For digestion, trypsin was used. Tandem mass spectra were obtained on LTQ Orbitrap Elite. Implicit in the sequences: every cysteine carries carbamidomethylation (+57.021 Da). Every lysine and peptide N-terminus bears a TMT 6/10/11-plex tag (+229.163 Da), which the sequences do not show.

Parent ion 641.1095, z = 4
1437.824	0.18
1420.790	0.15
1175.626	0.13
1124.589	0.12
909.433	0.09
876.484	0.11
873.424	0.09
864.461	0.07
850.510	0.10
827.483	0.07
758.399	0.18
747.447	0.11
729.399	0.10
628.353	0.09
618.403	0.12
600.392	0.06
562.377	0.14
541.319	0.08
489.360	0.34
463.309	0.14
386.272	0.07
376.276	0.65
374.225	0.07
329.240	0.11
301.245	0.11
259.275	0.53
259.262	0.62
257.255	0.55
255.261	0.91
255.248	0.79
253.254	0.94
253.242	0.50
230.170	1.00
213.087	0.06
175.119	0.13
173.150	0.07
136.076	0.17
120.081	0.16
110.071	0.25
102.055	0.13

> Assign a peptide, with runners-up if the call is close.
RHVLDKDDFTEEELK (99%)

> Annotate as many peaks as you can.
102.055 -> imm. E, 110.071 -> imm. H, 120.081 -> imm. F, 230.170 -> tag ion, 374.225 -> y4 2+, 376.276 -> y1, 386.272 -> b1, 489.360 -> y2, 600.392 -> y3-H2O, 618.403 -> y3, 747.447 -> y4, 850.510 -> b5, 876.484 -> y5, 1420.790 -> b8-NH3, 1437.824 -> b8

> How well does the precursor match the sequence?
-0.6 ppm, based on a calculated m/z of 641.1099.

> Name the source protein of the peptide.
Protein disulfide-isomerase (MGAL_10B042352, A0A8B6BL85), residues 345 to 359.